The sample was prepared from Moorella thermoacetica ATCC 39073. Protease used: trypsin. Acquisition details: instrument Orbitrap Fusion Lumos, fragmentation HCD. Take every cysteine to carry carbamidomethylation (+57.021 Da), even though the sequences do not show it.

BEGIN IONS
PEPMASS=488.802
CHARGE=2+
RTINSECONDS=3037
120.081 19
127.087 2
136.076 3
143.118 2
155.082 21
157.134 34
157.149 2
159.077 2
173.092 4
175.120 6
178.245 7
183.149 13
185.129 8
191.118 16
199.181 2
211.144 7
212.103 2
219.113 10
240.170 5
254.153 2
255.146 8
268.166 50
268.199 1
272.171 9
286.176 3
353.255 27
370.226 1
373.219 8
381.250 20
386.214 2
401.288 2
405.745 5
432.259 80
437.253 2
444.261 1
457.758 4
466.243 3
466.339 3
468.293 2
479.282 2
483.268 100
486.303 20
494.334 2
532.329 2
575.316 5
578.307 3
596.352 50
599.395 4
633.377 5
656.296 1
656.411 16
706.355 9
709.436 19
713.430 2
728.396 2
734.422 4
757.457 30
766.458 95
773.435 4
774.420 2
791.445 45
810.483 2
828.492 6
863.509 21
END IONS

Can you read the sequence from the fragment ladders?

The precursor at m/z 488.802 with charge 2+ has a neutral mass of 975.589 Da.

For the y series, read from the C-terminus and start from water plus a proton (19.018):
y1 175.120: +156.102 = R
y2 272.171: +97.051 = P
y3 386.214: +114.043 = N
y4 483.268: +97.054 = P
y5 596.352: +113.084 = L/I
y6 709.436: +113.084 = L/I
y7 766.458: +57.022 = G
y8 863.509: +97.051 = P
Remaining mass between the last y ion and MH+: 113.09 = L/I

b series, read from the N-terminus, beginning at a proton (1.007):
b2 211.144: +210.137 = a gap that fits L/I + P (order open)
b3 268.166: +57.022 = G
b4 381.250: +113.084 = L/I
b5 494.334: +113.084 = L/I

So the match is LPGIIPNPR, and its mass works out to 975.587 Da. The masses do not tell L from I, so that choice is not read from the ladders.

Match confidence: confident
Fragment assignments: 127.087 is internal PG-CO | 155.082 is internal PG | 175.120 is y1 | 183.149 is a2 | 211.144 is b2 | 212.103 is internal PN | 240.170 is a3 | 255.146 is y2-NH3 | 268.166 is b3 | 272.171 is y2 | 353.255 is a4 | 381.250 is b4 | 386.214 is y3 | 432.259 is y8++ | 466.243 is y4-NH3 | 466.339 is a5 | 483.268 is y4 | 494.334 is b5 | 596.352 is y5 | 709.436 is y6 | 766.458 is y7 | 863.509 is y8
Further peaks fit a co-eluting peptide: FATGILTPR/2 at m/z 488.29, with 219.113 is b2 | 373.219 is y3 | 486.303 is y4 | 656.411 is y6 | 757.457 is y7 | 828.492 is y8